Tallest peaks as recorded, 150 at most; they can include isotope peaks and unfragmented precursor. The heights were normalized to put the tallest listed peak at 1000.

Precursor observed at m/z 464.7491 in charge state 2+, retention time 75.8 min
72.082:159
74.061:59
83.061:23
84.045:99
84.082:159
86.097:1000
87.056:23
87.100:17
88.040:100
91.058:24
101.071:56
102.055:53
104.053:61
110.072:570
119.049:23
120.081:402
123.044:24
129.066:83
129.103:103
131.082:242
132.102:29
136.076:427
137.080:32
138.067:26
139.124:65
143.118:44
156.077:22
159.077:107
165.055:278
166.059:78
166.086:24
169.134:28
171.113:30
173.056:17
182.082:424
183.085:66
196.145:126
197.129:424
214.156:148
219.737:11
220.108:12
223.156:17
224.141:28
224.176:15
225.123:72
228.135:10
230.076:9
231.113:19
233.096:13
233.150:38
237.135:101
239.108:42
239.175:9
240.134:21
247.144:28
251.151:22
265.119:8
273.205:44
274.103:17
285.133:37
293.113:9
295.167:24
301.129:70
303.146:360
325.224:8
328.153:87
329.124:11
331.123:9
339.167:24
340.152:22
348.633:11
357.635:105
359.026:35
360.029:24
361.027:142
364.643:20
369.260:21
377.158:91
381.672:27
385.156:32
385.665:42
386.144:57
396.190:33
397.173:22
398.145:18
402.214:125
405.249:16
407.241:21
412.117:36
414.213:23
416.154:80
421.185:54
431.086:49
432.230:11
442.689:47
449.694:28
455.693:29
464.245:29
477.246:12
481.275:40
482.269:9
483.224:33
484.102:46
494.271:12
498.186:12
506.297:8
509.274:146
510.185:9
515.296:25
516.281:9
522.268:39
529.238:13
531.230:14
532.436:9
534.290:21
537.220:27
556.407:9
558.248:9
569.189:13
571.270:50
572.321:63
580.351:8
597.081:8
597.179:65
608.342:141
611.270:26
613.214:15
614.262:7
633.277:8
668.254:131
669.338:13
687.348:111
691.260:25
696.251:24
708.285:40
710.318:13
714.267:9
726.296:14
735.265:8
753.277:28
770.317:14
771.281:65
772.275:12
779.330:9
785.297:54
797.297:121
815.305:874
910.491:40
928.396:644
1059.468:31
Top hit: QIDGIVHF
P(correct): 99%
Modifications: none; Elemental formula: C43H65N11O12; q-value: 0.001; Protein match: COP9 signalosome complex subunit 4 (COPS4, Q9BT78); Species: Homo sapiens
Explained peaks:
72.08 imm(V)
84.05 imm(Q-NH3)
86.10 imm(L/I)
87.10 imm(L/I) 13C
88.04 imm(D)
101.07 a(1)
110.07 imm(H)
120.08 imm(F)
166.09 y(1)
214.16 a(2)
224.14 b(2)-H2O
225.12 b(2)-NH3
285.13 y(2)-H2O
303.15 y(2)
339.17 b(3)-H2O
340.15 b(3)-NH3
396.19 b(4)-H2O
397.17 b(4)-NH3
402.21 y(3)
407.24 int. GIVH
509.27 b(5)-H2O
515.30 y(4)
572.32 y(5)
608.34 b(6)-H2O
669.34 y(6)-H2O
687.35 y(6)

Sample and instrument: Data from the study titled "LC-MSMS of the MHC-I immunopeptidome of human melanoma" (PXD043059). Derived from Homo sapiens. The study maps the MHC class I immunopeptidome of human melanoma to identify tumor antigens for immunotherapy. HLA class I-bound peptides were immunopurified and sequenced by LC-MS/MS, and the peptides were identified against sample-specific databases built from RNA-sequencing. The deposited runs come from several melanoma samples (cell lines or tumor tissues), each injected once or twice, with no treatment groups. Sample conditions: extract: MHC class I immunoprecipitated peptides. Take into account that no protease digestion was applied to these peptides. Acquisition instrument: orbitrap.